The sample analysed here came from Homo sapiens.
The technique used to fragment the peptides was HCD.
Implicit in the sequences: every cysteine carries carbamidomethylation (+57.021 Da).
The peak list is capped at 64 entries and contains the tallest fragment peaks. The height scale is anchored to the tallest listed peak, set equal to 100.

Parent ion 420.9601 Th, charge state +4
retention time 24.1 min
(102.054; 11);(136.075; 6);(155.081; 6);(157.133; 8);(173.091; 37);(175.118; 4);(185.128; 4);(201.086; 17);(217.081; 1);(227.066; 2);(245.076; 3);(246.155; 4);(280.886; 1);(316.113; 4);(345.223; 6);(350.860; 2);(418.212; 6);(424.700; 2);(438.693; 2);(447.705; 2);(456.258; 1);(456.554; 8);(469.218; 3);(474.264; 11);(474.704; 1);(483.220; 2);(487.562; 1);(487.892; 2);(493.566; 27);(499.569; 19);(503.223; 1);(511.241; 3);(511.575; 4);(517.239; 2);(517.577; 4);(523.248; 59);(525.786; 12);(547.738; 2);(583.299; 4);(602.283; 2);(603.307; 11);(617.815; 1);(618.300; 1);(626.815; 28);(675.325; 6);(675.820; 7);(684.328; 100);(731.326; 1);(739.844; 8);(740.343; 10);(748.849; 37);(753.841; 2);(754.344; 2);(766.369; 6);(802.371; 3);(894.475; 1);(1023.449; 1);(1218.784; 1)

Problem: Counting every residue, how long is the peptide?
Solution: The peptide is 14 residues long.

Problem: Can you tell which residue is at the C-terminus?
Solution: Arginine (R)

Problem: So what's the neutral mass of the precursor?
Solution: 1679.811 Da [(m/z − 1.00728) × 4].

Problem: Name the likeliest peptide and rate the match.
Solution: IAEDSDRKYEEVAR
Probability: 99%
Alternatives: none in contention

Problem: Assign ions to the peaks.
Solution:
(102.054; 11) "imm(E)";(136.075; 6) "imm(Y)";(155.081; 6) "?";(157.133; 8) "a2";(173.091; 37) "internal-AE-CO";(175.118; 4) "y1";(185.128; 4) "b2";(201.086; 17) "internal-AE";(217.081; 1) "internal-ED-CO";(227.066; 2) "internal-ED-H2O";(245.076; 3) "internal-ED";(246.155; 4) "y2";(280.886; 1) "?";(316.113; 4) "internal-AED";(345.223; 6) "y3";(350.860; 2) "y8^3+";(418.212; 6) "y10^3+";(424.700; 2) "?";(438.693; 2) "?";(447.705; 2) "?";(456.258; 1) "y4-H2O";(456.554; 8) "y11^3+";(469.218; 3) "?";(474.264; 11) "y4";(474.704; 1) "?";(483.220; 2) "?";(487.562; 1) "?";(487.892; 2) "?";(493.566; 27) "?";(499.569; 19) "y12^3+";(503.223; 1) "?";(511.241; 3) "?";(511.575; 4) "?";(517.239; 2) "?";(517.577; 4) "?";(523.248; 59) "y13^3+";(525.786; 12) "y8^2+";(547.738; 2) "?";(583.299; 4) "y9^2+";(602.283; 2) "?";(603.307; 11) "y5";(617.815; 1) "y10-H2O^2+";(618.300; 1) "y10-NH3^2+";(626.815; 28) "y10^2+";(675.325; 6) "y11-H2O^2+";(675.820; 7) "y11-NH3^2+";(684.328; 100) "y11^2+";(731.326; 1) "?";(739.844; 8) "y12-H2O^2+";(740.343; 10) "y12-NH3^2+";(748.849; 37) "y12^2+";(753.841; 2) "?";(754.344; 2) "?";(766.369; 6) "y6";(802.371; 3) "?";(894.475; 1) "?";(1023.449; 1) "?";(1218.784; 1) "?"

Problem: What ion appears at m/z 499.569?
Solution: The peak at m/z 499.569 is y12^3+: the last 12 residues (EDSDRKYEEVAR), charge 3+.

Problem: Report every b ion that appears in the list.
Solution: b2.